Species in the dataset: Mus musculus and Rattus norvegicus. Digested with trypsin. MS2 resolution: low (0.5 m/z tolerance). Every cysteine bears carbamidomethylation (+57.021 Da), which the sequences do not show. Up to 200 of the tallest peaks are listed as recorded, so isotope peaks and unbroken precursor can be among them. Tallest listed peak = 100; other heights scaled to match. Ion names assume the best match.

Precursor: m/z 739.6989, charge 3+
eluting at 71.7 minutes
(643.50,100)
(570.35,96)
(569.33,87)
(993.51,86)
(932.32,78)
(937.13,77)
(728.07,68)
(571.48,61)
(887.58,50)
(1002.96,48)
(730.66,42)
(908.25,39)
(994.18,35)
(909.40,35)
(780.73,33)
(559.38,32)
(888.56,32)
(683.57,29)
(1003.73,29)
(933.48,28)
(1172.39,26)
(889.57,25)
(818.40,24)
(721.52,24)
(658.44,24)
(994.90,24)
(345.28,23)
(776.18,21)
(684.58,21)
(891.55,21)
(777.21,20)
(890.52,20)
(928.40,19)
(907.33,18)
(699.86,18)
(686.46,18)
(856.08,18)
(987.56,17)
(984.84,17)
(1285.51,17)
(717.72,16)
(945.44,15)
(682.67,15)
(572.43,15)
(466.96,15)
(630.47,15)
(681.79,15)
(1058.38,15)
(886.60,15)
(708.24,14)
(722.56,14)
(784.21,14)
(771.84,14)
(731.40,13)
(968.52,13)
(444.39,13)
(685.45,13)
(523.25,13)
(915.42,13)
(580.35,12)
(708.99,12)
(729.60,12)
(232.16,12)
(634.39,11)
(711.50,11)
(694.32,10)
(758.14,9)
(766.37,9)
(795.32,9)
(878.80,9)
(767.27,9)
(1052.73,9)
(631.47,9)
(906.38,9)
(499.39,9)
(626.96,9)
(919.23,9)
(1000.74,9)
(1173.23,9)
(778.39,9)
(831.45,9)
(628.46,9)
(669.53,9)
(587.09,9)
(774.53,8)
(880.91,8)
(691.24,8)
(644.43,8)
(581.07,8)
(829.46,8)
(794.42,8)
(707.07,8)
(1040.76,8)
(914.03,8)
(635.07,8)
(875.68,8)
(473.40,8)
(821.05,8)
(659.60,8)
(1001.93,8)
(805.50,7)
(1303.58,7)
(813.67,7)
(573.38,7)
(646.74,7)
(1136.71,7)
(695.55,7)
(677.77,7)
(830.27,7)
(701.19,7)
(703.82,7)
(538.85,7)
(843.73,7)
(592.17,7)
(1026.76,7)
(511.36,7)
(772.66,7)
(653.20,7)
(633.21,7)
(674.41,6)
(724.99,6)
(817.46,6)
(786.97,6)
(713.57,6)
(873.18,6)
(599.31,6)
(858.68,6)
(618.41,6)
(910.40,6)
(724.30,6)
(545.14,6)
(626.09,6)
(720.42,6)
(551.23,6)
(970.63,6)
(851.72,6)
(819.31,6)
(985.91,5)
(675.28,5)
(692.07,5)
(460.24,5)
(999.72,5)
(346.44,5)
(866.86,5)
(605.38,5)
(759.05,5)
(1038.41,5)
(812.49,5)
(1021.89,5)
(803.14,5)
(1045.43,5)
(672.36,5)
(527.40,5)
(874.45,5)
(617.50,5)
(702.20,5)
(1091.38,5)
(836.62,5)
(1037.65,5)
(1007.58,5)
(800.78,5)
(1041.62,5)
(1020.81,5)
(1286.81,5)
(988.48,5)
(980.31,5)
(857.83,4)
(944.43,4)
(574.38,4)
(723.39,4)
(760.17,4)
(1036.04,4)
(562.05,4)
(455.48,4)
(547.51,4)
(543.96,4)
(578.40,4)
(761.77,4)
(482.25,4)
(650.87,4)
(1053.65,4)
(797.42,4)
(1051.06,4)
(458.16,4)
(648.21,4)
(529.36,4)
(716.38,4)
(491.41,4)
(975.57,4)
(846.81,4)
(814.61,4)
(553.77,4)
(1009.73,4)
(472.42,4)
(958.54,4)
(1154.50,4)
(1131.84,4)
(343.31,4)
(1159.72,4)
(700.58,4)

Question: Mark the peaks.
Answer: y2 +GR 232.16, y3 +L 345.28, y4 +V 444.39, y5 +D 559.38, y6 +V 658.44, y7 +C 818.40, y8 +N 932.32, y10++ +NI 580.35, y12++ +DL 694.32, y14++ +SG 766.37, y19++ 1052.73, b5 599.31, b6 +S 686.46, b9 +SGD 945.44, b10 +L 1058.38, b11 +N 1172.39, b11++ 587.09, b12 +I 1285.51, b12++ 643.50, b14++ +NC 780.73, b16++ +VD 887.58, b17++ +V 937.13, b18++ +L 993.51, y8-NH3 915.42, y6 13C 659.60, y7 13C 819.31, y8 13C 933.48, b11 13C 1173.23

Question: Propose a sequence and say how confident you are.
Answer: ILEENSSGDLNINCVDVLGR, almost certain, 99%

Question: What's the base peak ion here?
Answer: m/z 643.50 is identified as b12++, representing the first 12 residues (ILEENSSGDLNI), charge 2+.